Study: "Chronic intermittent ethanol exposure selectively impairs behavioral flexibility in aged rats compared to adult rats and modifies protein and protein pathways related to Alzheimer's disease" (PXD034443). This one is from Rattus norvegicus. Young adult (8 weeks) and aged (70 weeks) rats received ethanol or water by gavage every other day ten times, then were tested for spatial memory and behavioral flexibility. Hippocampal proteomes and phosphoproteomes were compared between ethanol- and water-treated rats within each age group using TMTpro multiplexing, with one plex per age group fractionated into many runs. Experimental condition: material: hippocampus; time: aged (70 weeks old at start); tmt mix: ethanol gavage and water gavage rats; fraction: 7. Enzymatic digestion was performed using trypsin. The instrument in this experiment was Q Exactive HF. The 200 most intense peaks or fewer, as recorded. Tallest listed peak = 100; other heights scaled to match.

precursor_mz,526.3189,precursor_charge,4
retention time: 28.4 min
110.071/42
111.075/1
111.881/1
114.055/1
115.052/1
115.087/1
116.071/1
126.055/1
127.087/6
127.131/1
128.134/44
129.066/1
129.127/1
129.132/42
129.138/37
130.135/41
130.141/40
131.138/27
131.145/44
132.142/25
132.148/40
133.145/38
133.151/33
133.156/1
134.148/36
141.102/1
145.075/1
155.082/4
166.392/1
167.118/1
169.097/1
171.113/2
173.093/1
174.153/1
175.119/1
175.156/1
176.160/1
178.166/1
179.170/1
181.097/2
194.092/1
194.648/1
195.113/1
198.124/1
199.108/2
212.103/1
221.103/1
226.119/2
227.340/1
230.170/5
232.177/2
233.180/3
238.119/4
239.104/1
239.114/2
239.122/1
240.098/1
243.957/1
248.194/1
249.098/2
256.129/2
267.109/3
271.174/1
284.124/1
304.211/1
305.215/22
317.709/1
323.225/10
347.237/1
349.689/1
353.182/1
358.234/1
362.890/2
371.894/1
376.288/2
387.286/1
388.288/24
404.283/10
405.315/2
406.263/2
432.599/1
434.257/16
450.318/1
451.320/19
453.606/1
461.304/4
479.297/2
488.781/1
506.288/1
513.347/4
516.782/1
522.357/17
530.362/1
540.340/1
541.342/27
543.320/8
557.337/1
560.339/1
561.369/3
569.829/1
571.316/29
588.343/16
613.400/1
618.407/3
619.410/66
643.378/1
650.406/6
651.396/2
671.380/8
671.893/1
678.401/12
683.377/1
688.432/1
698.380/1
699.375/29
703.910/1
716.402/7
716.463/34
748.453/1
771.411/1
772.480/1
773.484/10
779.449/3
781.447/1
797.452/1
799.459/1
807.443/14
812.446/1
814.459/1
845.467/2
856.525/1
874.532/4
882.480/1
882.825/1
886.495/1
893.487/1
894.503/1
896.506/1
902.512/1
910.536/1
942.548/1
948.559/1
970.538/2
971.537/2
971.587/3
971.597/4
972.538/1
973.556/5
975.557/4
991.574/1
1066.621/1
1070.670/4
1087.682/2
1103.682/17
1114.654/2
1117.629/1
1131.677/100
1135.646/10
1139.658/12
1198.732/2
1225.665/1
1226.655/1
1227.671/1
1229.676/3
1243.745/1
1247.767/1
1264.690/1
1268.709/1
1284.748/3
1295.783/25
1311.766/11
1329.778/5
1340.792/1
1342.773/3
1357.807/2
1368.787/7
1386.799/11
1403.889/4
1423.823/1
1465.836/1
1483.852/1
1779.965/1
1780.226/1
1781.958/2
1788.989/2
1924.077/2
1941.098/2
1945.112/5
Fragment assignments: imm(H) at 110.07 | imm(H) 13C at 111.08 | internal GP-CO at 127.09 | reporter ion at 127.13 | reporter ion at 128.13 | reporter ion at 129.13 | reporter ion at 129.13 | reporter ion at 129.14 | reporter ion at 130.14 | reporter ion at 130.14 | reporter ion at 131.14 | reporter ion at 131.15 | reporter ion at 132.14 | reporter ion at 132.15 | reporter ion at 133.15 | reporter ion at 133.15 | reporter ion at 133.16 | reporter ion at 134.15 | internal PA-CO at 141.10 | internal GP at 155.08 | internal PP-CO at 167.12 | internal PA at 169.10 | internal PT-CO at 171.11 | internal PT-H2O at 181.10 | internal PP at 195.11 | internal PT at 199.11 | internal PTG-H2O at 238.12 | internal PTG-H2O 13C at 239.12 | internal PTG at 256.13 | intact tag at 305.22 | internal PTGP at 353.18 | a1 at 406.26 | b1 at 434.26 | y1 at 451.32 | y2 at 522.36 | internal K(tmtpro)P at 530.36 | a2 at 543.32 | b4-H2O^2+ at 557.34 | internal QK(tmtpro) at 561.37 | b2 at 571.32 | y3 at 619.41 | a3 at 671.38 | internal K(tmtpro)PTG at 688.43 | b3 at 699.38 | y4 at 716.46 | y5 at 773.48 | y6-H2O at 856.53 | y6 at 874.53 | y7 at 971.59 | a4 at 1103.68 | b4-NH3 at 1114.65 | b4 at 1131.68 | b6-H2O at 1311.77 | b6 at 1329.78 | b7-H2O at 1368.79 | b7 at 1386.80 | y8 at 1403.89 | b8-H2O at 1465.84 | b8 at 1483.85
Top candidate: (tmtpro)-EHQK(tmtpro)PTGPPAK(tmtpro) - 99%
Modified residues: a TMTpro tag on the N-terminus, a TMTpro tag on K4 and a TMTpro tag on K11 | Formula: C76[13C]21H159N19[15N]6O25 | Calculated monoisotopic mass: 2101.2466 Da | Mass error: -0.0 ppm | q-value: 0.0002 | Precursor neutral mass: 2101.246 Da